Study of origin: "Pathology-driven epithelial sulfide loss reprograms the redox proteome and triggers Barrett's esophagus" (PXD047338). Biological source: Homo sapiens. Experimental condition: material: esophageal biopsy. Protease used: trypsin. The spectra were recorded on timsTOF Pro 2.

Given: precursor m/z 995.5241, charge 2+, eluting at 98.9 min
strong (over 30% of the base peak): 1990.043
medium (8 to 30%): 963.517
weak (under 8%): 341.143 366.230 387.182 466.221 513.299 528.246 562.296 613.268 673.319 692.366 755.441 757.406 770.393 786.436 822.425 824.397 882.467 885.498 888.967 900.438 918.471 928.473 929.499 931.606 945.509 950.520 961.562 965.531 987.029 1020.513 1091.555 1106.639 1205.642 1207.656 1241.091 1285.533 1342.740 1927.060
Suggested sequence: M(ox)VGGIAQIIAAQEEM(ox)LRK
Estimated confidence: weak, 60%
Runners-up: something else - weak, 40%
Assignments: 692.366: y5, 882.467: b9-17, 987.029: precursor-17^2+, 1020.513: y8, 1091.555: y9, 1990.043: precursor